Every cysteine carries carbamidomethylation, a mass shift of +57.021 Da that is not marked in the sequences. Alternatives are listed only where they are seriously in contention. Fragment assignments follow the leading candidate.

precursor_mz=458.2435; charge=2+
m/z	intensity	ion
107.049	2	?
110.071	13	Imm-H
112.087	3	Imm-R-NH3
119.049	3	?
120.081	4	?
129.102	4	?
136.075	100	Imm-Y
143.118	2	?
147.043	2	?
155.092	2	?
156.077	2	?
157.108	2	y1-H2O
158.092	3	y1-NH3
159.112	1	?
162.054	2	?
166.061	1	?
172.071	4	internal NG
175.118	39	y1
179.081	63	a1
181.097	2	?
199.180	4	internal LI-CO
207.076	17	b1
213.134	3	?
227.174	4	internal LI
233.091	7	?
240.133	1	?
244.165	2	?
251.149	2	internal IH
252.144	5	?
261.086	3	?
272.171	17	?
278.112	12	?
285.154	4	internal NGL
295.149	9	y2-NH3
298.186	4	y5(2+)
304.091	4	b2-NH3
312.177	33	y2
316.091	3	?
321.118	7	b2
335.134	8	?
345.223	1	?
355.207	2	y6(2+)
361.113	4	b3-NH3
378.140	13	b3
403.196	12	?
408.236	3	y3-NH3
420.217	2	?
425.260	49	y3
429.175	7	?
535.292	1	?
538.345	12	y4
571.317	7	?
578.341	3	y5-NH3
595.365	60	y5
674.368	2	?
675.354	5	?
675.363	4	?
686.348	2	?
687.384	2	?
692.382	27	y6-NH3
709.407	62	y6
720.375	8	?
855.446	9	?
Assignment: (+43.01)-YNGLIHR [85%]
Formula: C40H62N14O11
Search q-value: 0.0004

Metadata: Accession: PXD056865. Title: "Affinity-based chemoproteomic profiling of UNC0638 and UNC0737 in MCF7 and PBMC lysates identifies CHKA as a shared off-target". The sample comes from Homo sapiens. Affinity-based chemoproteomics was used to find protein targets of the G9a/GLP inhibitor UNC0638 and its inactive control UNC0737. A biotinylated UNC0638 analogue on streptavidin beads enriched binders from MCF7 or PBMC lysates pre-incubated with DMSO, UNC0638 or UNC0737 as competitors. Sample conditions: strain: peripheral blood mononuclear cells; material: whole cell lysate; extract: affinity pull-down on immobilised UNC0965 (biotinylated UNC0638). The proteins underwent trypsin digestion. Which instrument? Q Exactive. The software merged each recognised isotope cluster into one peak at charge 1.